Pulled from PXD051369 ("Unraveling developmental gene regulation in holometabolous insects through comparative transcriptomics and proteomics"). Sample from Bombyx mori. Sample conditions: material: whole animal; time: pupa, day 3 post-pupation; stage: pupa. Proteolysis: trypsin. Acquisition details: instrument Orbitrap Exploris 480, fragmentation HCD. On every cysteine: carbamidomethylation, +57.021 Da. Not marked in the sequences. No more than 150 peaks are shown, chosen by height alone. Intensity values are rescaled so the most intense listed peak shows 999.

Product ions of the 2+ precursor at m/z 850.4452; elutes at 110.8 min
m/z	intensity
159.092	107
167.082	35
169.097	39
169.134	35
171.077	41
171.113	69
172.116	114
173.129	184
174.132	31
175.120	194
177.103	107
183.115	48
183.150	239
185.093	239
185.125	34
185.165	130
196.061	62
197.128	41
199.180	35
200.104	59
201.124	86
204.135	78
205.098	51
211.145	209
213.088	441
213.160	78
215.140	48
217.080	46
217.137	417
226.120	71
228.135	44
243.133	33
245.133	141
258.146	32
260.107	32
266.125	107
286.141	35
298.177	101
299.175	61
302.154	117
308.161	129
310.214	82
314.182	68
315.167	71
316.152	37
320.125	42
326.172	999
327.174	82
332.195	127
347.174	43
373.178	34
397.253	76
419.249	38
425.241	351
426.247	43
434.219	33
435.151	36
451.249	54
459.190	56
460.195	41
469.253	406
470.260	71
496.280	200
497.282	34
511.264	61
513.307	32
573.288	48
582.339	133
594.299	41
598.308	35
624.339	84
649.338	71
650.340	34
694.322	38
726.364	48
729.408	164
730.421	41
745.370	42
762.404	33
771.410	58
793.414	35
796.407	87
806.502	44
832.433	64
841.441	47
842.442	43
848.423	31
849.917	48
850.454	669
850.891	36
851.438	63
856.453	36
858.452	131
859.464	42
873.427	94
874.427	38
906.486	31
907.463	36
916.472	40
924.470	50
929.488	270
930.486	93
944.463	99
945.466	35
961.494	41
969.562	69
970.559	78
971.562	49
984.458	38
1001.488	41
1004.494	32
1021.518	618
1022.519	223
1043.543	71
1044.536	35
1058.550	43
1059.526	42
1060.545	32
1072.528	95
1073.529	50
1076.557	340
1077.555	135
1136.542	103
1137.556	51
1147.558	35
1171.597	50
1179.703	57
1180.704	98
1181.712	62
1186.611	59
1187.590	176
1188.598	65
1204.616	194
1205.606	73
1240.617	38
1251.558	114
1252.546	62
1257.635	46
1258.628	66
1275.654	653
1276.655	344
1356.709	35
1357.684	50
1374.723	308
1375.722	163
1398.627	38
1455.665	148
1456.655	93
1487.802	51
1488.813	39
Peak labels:
- y2, 204.14
- y3, 332.20
- y4, 469.25
- y5, 582.34
- y6, 729.41
- y7, 858.45
- y8, 929.49
- y9, 1076.56
- y10, 1204.62
- y11, 1275.65
- y12, 1374.72
- y13, 1487.80
- b2, 213.09
- b3, 326.17
- b4, 425.24
- b5, 496.28
- b6, 624.34
- b7, 771.41
- y3-H2O, 314.18
- y3-NH3, 315.17
- y9-H2O, 1058.55
- y9-NH3, 1059.53
- y10-H2O, 1186.61
- y10-NH3, 1187.59
- y10-NH3++, 594.30
- y11-H2O, 1257.64
- y11-NH3, 1258.63
- y12-H2O, 1356.71
- y12-NH3, 1357.68
- b3-H2O, 308.16
- a2, 185.09
- a3, 298.18
- p-H2O++, 841.44
- p++, 850.45
- internal-VA, 171.11
- internal-PI-CO, 183.15
- internal-IV-CO, 185.17
- internal-AQ, 200.10
- internal-PI, 211.15
- internal-IV, 213.16
- internal-HQ, 266.13
- internal-VAQ, 299.18
- internal-PIV, 310.21
- internal-AQF, 347.17
- b3 isotope, 327.17
- b4 isotope, 426.25
- y4 isotope, 470.26
- b5 isotope, 497.28
- y8 isotope, 930.49
- y9 isotope, 1077.56
- y10-NH3 isotope, 1188.60
- y11 isotope, 1276.66
- y12 isotope, 1375.72
- y13 isotope, 1488.81
Candidate: DPIVAQFAEFLHQGK (high)
Calculated mass: 1698.8730 Da; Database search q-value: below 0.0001; Measured neutral mass: 1698.876 Da